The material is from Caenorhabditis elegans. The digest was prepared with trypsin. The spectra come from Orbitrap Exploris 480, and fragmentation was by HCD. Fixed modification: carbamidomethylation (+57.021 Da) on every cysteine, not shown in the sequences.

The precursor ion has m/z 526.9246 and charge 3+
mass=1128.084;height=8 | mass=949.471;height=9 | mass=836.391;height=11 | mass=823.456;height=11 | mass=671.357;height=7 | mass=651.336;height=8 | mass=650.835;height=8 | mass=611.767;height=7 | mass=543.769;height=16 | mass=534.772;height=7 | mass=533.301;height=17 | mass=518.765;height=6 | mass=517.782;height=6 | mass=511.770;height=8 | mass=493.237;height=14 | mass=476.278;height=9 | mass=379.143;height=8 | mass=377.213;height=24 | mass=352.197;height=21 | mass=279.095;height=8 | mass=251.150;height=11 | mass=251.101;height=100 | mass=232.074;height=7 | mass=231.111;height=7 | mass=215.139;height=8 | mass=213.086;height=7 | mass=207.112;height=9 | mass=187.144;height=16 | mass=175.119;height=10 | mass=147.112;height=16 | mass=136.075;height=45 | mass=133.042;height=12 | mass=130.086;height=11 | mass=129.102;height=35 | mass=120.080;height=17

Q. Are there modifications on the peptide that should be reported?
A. Yes; oxidation on M11.

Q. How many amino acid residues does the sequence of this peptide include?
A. Peptide length = 13 residues.

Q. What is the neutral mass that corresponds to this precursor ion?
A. 1577.752 Da, which is the difference m/z − 1.00728 multiplied by 3.

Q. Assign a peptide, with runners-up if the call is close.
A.
  DYTIHLTNQAM[Oxidation]QK (0.99)

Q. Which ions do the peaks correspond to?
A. 251.10 a2, 136.08 Imm-Y, 129.10 y1-H2O, 352.20 int(TIH), 187.14 int(TI-CO), 147.11 y1, 543.77 b9 2+, 493.24 b4, 836.39 y7, 251.15 int(IH), 130.09 y1-NH3, 949.47 y8, 651.34 y11 2+ 13C, 279.10 b2, 650.84 y11 2+, 215.14 int(TI), 534.77 y9-H2O 2+

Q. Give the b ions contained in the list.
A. b2, b4 and b9.

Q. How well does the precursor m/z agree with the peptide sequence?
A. The m/z should be 526.9242 in theory, so the error is +0.7 ppm.

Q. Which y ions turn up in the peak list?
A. y1, y7, y8 and y11.